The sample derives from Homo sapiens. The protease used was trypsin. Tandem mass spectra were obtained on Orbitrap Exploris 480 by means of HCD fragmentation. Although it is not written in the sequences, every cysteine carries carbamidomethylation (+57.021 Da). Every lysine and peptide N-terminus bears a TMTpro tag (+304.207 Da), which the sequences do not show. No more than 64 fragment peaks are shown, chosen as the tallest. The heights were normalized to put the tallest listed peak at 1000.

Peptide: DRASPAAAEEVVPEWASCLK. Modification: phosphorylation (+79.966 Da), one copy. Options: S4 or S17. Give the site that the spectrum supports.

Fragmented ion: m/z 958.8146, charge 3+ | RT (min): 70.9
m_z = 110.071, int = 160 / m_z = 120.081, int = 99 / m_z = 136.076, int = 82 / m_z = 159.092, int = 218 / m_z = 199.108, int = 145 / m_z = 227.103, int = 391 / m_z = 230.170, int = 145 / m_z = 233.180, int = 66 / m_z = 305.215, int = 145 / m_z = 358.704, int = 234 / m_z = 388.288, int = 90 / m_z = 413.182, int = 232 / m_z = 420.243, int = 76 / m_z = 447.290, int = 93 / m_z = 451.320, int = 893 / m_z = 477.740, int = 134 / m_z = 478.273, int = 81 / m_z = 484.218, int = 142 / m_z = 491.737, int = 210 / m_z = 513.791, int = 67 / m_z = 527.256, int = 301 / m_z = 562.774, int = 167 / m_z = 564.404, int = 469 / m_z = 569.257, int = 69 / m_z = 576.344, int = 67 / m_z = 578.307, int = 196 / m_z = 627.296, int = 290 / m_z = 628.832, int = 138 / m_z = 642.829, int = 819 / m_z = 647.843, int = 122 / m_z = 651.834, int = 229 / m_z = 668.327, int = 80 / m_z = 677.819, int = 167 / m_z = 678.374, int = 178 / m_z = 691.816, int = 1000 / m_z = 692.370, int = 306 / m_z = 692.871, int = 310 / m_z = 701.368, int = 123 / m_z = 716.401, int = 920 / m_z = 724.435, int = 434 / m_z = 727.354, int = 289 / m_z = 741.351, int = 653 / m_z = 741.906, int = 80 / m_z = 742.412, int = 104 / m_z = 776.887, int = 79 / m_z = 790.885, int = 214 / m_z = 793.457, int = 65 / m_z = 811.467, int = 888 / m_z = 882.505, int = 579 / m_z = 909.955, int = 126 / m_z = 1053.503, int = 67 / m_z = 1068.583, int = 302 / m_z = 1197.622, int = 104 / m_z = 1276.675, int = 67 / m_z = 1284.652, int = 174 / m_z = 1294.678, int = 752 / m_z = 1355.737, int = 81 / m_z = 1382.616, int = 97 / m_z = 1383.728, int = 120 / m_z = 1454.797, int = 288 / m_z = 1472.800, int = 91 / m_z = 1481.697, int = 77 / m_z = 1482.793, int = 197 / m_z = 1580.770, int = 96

S4 accounts for b10++ at 691.816, y4+ at 811.467 and y8+ at 1294.678, which S17 cannot do. The position is S4, as in DRAS(ph)PAAAEEVVPEWASCLK.

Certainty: firm, 99%
Fragment matches: 159.092 -> imm(W), 199.108 -> PE-CO internal, 227.103 -> PE internal, 305.215 -> tag ion, 358.704 -> b4-H3PO4++, 413.182 -> PEW internal, 420.243 -> b1+, 451.320 -> y1+, 484.218 -> PEWA internal, 491.737 -> b6++, 513.791 -> b8-H3PO4++, 527.256 -> b7++, 562.774 -> b8++, 564.404 -> y2+, 569.257 -> PAAAEE internal, 576.344 -> b2+, 578.307 -> b9-H3PO4++, 627.296 -> b9++, 642.829 -> b10-H3PO4++, 647.843 -> y8++, 691.816 -> b10++, 692.370 -> b11-H3PO4++, 692.871 -> b11-H3PO4++ M+1, 716.401 -> b4-H3PO4+, 724.435 -> y3+, 741.351 -> b11++, 790.885 -> b12++, 793.457 -> y4-H2O+, 811.467 -> y4+, 882.505 -> y5+, 1053.503 -> b7+, 1068.583 -> y6+, 1197.622 -> y7+, 1276.675 -> y8-H2O+, 1284.652 -> b10-H3PO4+, 1294.678 -> y8+, 1382.616 -> b10+, 1383.728 -> b11-H3PO4+, 1481.697 -> b11+, 1482.793 -> b12-H3PO4+, 1580.770 -> b12+